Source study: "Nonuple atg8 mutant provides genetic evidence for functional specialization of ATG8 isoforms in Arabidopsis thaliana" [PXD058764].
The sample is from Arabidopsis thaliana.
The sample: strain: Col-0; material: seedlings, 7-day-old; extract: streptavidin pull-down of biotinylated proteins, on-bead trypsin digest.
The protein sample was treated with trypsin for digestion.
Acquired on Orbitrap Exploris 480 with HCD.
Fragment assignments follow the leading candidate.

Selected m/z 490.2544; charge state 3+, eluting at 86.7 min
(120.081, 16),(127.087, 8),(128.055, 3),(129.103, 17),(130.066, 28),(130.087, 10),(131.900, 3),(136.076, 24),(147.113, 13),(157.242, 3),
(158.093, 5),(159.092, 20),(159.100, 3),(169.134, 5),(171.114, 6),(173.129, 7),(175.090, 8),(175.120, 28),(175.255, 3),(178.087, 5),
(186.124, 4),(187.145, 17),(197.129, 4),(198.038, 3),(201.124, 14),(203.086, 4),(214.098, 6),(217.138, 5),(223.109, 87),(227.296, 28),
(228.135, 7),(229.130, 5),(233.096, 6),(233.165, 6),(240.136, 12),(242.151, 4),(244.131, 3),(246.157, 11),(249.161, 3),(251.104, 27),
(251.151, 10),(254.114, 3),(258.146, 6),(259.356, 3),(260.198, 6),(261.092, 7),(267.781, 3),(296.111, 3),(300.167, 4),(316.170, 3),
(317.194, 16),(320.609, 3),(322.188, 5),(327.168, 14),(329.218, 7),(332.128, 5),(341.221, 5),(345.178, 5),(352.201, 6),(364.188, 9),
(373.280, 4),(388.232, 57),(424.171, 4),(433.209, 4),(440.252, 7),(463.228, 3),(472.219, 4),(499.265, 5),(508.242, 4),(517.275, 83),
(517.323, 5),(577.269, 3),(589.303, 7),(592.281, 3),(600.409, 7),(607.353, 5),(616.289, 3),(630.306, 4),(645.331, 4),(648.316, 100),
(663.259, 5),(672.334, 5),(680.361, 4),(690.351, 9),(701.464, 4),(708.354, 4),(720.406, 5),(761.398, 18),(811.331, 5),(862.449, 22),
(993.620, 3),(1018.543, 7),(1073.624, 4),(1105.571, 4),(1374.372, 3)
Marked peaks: imm. Y at 136.076; y(1)-NH3 at 158.093; y(3)^2 at 159.100; internal LS-CO at 173.129; y(1) at 175.120; internal LS at 201.124; a(2) at 223.109; y(2)-NH3 at 229.130; internal ME-CO at 233.096; internal LSG-H2O at 240.136; internal SGV at 244.131; y(2) at 246.157; b(2) at 251.104; internal LSG at 258.146; internal ME at 261.092; y(3)-NH3 at 300.167; y(3) at 317.194; internal MEA at 332.128; internal SGVT at 345.178; b(3) at 364.188; y(4) at 388.232; b(4)-H2O at 433.209; y(5)-H2O at 499.265; b(5) at 508.242; y(5) at 517.275; b(6)-H2O at 589.303; y(6)-H2O at 630.306; y(6) at 648.316; a(7) at 680.361; b(7)-H2O at 690.351; b(7) at 708.354; y(7) at 761.398; y(8) at 862.449; y(10) at 1018.543; y(11) at 1105.571
Candidates:
1. SYLSGVTIMEAAAR	0.99
Theoretical neutral mass: 1467.7392 Da
Precursor error: +1.5 ppm
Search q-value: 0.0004
Measured neutral mass: 1467.741 Da